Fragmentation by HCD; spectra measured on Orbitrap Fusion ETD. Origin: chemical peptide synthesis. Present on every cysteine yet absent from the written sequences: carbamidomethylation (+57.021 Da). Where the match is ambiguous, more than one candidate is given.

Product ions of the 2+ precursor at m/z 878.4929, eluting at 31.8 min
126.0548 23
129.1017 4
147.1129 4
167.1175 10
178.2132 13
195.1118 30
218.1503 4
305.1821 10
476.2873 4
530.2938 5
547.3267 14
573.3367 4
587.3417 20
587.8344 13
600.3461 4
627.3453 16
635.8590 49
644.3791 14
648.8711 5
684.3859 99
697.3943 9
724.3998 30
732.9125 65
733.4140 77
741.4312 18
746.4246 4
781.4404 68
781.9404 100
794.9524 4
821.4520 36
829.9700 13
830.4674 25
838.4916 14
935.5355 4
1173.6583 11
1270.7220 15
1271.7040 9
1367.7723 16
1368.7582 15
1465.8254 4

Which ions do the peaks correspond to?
[(129.1017, "y1-H2O"), (147.1129, "y1"), (167.1175, "a2"), (195.1118, "b2"), (218.1503, "y2"), (305.1821, "y3"), (476.2873, "int PPPLA"), (530.2938, "y6"), (547.3267, "int PPPLAA"), (573.3367, "int PPPPLA"), (587.3417, "y13^2"), (587.8344, "y13^2 M+1"), (627.3453, "y7"), (635.8590, "y14^2"), (684.3859, "y15^2"), (724.3998, "y8"), (732.9125, "y16^2"), (733.4140, "y16^2 M+1"), (781.4404, "y17^2"), (781.9404, "y17^2 M+1"), (821.4520, "y9"), (829.9700, "y18^2"), (830.4674, "y18^2 M+1"), (935.5355, "b10"), (1173.6583, "y13"), (1270.7220, "y14"), (1367.7723, "y15"), (1368.7582, "y15 M+1")]

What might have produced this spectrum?
PPPPPPPLAAPPPPGASAK
Conf.: 0.99